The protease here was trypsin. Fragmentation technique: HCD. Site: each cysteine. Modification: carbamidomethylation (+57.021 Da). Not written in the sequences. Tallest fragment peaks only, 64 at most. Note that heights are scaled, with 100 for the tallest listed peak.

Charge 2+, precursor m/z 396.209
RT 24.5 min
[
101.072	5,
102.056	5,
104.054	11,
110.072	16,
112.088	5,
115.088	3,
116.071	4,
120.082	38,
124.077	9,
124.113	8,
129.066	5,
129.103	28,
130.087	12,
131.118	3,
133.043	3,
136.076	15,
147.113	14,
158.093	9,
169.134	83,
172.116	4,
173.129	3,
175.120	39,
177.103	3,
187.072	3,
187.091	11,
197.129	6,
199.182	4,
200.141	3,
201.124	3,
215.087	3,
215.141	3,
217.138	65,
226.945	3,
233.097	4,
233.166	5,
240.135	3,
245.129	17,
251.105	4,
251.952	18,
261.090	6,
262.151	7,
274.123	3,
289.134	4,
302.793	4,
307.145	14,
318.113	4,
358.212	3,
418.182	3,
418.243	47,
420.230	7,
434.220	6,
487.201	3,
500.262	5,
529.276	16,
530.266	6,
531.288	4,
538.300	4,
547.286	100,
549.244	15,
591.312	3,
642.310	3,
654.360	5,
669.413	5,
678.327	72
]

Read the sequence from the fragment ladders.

For precursor m/z 396.209 and charge 2+: neutral mass 790.403 Da.

y ions in order from the C-terminus, measured from water plus a proton (19.018):
y1 175.120: +156.102 = R
y2 262.151: +87.031 = S
y 418.243: +156.092 = a gap consistent with R, or G + V
y 547.286: +129.043 = E
y 678.327: +131.041 = M
From the end of the y ladder to the whole peptide (MH+): 113.08 = L/I

Putting the steps together: LME<gap 156.092>SR. This is not a full sequence. Mass does not tell L from I, so L stands for either.

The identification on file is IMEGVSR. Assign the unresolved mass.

GV weighs 156.090, for the gap of 156.092.
Whole peptide: calculated 790.401 Da, measured 790.403.

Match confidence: firm
Peak annotations: y1 +R (175.120), y2 +S (262.151), y4 +GV (418.243), y5 +E (547.286), y6 +M (678.327), b5 (530.266), y1-NH3 (158.093), y5-H2O (529.276), a2 (217.138), internal EG (187.072), internal ME-CO (233.097), internal ME (261.090), internal MEG (318.113), imm(E) (102.056), imm(M) (104.054), imm(R-NH3) (112.088)